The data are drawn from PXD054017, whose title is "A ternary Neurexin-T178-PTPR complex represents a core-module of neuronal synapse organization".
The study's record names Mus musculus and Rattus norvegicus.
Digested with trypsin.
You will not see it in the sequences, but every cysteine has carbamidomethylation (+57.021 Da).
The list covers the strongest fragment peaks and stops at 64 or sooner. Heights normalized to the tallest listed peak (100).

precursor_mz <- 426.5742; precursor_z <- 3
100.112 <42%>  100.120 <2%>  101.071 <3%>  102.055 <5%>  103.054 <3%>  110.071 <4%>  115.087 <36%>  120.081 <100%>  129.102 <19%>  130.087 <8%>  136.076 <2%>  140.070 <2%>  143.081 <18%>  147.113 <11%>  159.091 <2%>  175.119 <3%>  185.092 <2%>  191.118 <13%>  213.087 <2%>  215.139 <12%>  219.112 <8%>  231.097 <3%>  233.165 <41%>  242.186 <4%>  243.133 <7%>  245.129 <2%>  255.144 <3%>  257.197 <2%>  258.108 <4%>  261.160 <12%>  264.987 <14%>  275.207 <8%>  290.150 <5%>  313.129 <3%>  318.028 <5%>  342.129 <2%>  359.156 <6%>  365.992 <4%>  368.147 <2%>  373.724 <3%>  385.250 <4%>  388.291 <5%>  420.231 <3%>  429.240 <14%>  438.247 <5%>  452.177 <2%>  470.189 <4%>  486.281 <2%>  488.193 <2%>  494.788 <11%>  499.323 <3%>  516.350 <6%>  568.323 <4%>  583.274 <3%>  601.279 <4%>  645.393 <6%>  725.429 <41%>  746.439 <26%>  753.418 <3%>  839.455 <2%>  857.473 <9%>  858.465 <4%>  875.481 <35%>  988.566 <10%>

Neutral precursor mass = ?
1276.701 Da. Working: subtract the proton mass 1.00728 from the m/z, then multiply by 3.

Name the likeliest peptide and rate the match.
AAFLETEQLKK
Certainty: near certain

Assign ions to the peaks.
y1 147.11
y2 275.21
y3 388.29
y4 516.35
y5 645.39
y6 746.44
y6^2 373.72
y7 875.48
y7^2 438.25
y8 988.57
y8^2 494.79
y9^2 568.32
b2 143.08
b3 290.15
y1-H2O 129.10
y1-NH3 130.09
y2-H2O 257.20
y4-NH3 499.32
y7-H2O 857.47
y7-H2O^2 429.24
a2 115.09
AF-CO internal 191.12
ET-H2O internal 213.09
LE-CO internal 215.14
AF internal 219.11
ET internal 231.10
FL-CO internal 233.17
LK internal 242.19
LE internal 243.13
EQ internal 258.11
FL internal 261.16
TEQ internal 359.16
imm Q 101.07
imm E 102.06
imm F 120.08